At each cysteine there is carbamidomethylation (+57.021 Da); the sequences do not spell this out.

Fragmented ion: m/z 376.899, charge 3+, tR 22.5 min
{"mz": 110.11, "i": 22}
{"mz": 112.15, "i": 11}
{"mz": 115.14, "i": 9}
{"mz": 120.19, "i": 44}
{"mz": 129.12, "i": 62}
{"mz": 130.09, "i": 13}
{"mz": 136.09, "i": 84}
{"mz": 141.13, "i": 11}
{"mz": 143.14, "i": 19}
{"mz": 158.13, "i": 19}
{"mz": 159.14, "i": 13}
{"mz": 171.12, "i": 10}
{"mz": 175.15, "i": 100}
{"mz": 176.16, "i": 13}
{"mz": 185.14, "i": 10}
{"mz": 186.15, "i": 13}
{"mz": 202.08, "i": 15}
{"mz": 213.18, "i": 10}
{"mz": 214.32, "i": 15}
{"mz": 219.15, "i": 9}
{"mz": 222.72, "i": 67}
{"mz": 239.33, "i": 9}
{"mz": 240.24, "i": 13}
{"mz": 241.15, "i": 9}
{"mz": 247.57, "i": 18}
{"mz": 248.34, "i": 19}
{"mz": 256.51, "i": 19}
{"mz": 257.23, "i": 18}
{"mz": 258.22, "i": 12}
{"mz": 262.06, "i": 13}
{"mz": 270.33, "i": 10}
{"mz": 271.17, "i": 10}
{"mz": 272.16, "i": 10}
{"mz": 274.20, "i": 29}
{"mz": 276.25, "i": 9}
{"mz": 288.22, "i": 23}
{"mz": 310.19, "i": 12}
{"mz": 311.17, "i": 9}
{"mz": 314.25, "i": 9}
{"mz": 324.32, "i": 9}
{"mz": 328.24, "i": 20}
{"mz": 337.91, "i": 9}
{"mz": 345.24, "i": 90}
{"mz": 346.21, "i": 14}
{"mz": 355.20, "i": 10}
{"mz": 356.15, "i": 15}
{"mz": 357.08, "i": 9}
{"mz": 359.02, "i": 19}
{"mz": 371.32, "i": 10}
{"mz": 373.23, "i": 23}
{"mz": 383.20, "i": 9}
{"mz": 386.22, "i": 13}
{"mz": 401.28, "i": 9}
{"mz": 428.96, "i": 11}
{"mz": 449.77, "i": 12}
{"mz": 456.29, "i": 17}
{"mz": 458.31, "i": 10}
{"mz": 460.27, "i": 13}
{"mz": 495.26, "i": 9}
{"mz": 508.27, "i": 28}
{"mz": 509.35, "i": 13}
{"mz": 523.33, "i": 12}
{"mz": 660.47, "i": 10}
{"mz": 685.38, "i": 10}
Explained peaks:
m/z 175.15: y1
m/z 136.09: b2(2+)
m/z 222.72: y4(2+)
m/z 274.20: y2
m/z 508.27: y9(2+)
m/z 373.23: y3
m/z 685.38: b6
m/z 270.33: b2 or b5-H2O(2+)
Possible sequences:
1) LRTGEKAVVR	0.99
PTMs: none | Calculated monoisotopic mass: 1127.6775 Da | Backbone bonds with an ion: 6 of 9 | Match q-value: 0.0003 | Organism: Mus musculus | Observed mass: 1127.675 Da | Residues the ladder does not order: T3-K6

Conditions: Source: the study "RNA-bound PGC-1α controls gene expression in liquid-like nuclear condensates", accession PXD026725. Sample: Mus musculus. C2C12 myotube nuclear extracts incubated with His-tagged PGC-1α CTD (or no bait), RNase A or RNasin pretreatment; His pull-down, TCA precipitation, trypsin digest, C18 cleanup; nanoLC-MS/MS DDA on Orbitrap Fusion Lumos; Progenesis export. The enzyme used for digestion was trypsin. Fragments were measured at unit resolution, so match them within 0.5 m/z.